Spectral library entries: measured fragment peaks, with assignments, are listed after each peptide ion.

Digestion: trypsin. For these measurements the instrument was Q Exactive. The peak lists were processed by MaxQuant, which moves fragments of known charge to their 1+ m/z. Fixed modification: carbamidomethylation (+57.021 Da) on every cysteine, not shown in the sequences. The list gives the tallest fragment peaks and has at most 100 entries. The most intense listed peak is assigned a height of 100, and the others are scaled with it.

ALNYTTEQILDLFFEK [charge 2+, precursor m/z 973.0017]
135.081 <12> 136.076 <28> [imm Y] 139.426 <8> 140.926 <7> 141.091 <8> 147.113 <21> [y1+] 157.134 <71> [a2+] 165.091 <16>
167.070 <8> 167.107 <9> 173.096 <10> 175.119 <9> 177.091 <13> 180.704 <7> 183.102 <8> 185.128 <60> [b2+]
191.107 <8> 192.102 <7> 193.085 <9> 207.138 <9> 208.875 <6> 223.133 <8> 228.134 <23> [LN internal] 233.092 <12>
249.149 <9> 250.118 <44> [NY-CO internal] 258.145 <18> [y2-H2O+] 268.772 <7> 276.156 <25> [y2+] 278.114 <24> [NY internal] 295.030 <6> 299.172 <100> [b3+]
307.288 <7> 314.134 <8> 316.890 <6> 359.156 <21> [TEQ internal] 361.150 <22> 376.187 <12> [DLF internal] 417.210 <9> 419.193 <8>
423.224 <53> [y3+] 434.240 <18> [a4+] 434.934 <7> 453.236 <9> 460.203 <14> [TTEQ internal] 462.230 <10> [b4+] 470.263 <9> [QILD internal] 489.270 <10> [LDLF internal]
550.551 <7> 563.280 <10> [b5+] 570.292 <84> [y4+] 662.252 <8> 683.377 <50> [y5+] 714.470 <8> 722.344 <8> 798.402 <47> [y6+]
805.557 <8> 835.563 <7> 865.435 <8> 911.488 <77> [y7+] 954.489 <12> 1024.572 <40> [y8+] 1102.147 <8> 1122.740 <9>
1135.605 <24> [y9-NH3+] 1152.632 <16> [y9+] 1208.516 <9> 1281.669 <20> [y10+] 1347.681 <9> 1382.720 <79> [y11+] 1384.714 <9> 1415.775 <9>
1447.737 <12> 1483.764 <55> [y12+] 1646.831 <24> [y13+] 1902.993 <10>
Certainty: high